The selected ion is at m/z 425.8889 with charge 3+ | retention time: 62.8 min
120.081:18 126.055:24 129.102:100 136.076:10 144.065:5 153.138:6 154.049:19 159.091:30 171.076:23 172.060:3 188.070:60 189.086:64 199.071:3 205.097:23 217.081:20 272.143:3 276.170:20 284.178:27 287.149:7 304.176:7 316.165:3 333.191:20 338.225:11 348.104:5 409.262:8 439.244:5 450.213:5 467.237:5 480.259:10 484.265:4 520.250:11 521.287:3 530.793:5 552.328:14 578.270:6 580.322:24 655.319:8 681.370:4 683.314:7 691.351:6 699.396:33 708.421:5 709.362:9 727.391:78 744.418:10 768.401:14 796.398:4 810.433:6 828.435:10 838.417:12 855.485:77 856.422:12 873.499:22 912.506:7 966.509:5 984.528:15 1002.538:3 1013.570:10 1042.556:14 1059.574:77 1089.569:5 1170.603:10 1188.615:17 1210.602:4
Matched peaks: 205.097 is y1 +W, 333.191 is y2 +K, 480.259 is y3 +F, 912.506 is y6 +RYL, 1059.574 is y7 +F, 1188.615 is y8 +E, 217.081 is b2 +SE, 520.250 is b4 +FR, 683.314 is b5 +Y, 796.398 is b6 +L, 316.165 is y2-17, 1042.556 is y7-17, 1170.603 is y8-18, 199.071 is b2-18, 189.086 is a2, 655.319 is a5, 768.401 is a6, 467.237 is FRY internal, 580.322 is FRYL internal, 120.081 is imm(F), 136.076 is imm(Y), 159.091 is imm(W)
Call: SEFRYLFKW
Conf.: 99%
Next best: none close
Modified residues: none
Calculated monoisotopic mass: 1274.6448 Da
Precursor mass error: +0.1 ppm
Matched intensity: 36%
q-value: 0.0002
Protein: E3 ubiquitin-protein ligase RNFT1 (RNFT1, Q5M7Z0)
Position in protein: 142-150
Species: Homo sapiens
Residues whose order the peaks leave open: none

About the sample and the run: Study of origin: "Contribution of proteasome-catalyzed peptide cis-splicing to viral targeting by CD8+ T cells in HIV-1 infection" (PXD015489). Sample organism: Homo sapiens. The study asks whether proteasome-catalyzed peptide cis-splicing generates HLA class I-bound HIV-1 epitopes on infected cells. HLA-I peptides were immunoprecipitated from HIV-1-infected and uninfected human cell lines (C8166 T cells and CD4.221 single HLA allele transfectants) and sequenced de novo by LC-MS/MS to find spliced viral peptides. Sample conditions: strain: C8166; material: T cell line cells; treatment: uninfected; extract: HLA class I-bound peptides (W6/32 immunoprecipitation). Note that the peptides were measured with no protease digestion. Data were collected on Orbitrap Fusion Lumos.